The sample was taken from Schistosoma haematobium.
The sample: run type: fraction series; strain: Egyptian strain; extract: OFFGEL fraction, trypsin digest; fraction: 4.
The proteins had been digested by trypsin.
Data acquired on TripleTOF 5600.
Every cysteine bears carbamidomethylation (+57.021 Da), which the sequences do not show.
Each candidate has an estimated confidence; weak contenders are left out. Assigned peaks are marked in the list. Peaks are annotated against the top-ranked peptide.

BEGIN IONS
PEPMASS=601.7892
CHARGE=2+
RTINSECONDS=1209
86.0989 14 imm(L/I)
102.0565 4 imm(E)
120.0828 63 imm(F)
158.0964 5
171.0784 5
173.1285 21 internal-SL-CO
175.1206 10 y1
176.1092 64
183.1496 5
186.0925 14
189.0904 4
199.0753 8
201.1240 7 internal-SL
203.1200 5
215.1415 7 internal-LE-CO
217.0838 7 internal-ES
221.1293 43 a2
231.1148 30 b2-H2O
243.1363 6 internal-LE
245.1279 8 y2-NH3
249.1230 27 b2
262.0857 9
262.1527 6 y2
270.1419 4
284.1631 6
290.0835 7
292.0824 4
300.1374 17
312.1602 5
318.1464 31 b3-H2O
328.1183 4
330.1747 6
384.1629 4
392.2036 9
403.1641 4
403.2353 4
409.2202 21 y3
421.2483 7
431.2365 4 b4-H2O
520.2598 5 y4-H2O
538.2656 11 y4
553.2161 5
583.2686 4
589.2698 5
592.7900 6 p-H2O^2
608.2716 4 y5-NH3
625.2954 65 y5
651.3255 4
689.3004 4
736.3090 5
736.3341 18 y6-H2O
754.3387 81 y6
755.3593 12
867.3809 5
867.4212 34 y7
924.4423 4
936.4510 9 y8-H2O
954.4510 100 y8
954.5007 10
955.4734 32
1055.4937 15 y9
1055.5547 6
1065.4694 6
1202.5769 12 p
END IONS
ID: FTSLESEFSR (99%)
Calculated monoisotopic mass: 1201.5615 Da
Error: +1.9 ppm
Explained intensity: 69%
Backbone bonds with an ion: 9 of 9
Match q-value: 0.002
Residues the ladder does not order: none